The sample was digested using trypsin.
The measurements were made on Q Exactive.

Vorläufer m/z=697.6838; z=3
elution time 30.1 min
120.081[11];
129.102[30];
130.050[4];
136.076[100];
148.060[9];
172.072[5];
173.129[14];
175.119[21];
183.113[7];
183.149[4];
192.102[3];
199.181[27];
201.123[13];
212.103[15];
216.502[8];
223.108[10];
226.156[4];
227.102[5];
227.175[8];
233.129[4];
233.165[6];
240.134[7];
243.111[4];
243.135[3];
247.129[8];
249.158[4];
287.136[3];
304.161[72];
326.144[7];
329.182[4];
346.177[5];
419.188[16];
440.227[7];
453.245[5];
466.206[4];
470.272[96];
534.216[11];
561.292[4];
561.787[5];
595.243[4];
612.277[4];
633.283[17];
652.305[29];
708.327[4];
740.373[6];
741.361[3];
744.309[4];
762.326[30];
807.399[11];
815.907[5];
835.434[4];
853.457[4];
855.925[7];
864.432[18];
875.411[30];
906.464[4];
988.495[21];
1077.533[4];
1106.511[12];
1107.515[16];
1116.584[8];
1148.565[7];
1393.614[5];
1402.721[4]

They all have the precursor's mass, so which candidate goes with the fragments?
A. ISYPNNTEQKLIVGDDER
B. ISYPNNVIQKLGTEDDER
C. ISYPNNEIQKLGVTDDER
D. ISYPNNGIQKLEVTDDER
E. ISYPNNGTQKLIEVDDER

E, i.e. ISYPNNGTQKLIEVDDER. b and y ions matched to peaks: 8 for A, 8 for B, 8 for C, 8 for D and 13 for E.

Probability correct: 99%
Annotated peaks: 136.076 imm Y, 172.072 internal-NG, 173.129 a2, 175.119 y1, 183.113 b2-H2O, 199.181 internal-LI-CO, 201.123 b2, 212.103 internal-PN, 227.175 internal-LI, 243.135 internal-IE, 287.136 y2-NH3, 304.161 y2, 326.144 internal-PNN, 346.177 b3-H2O, 419.188 y3, 534.216 y4, 612.277 internal-PNNGTQ, 633.283 y5, 744.309 y6-H2O, 762.326 y6, 807.399 y14-NH3(2+), 815.907 y14(2+), 855.925 y15-NH3(2+), 864.432 y15(2+), 875.411 y7, 988.495 y8, 1116.584 y9, 1402.721 y12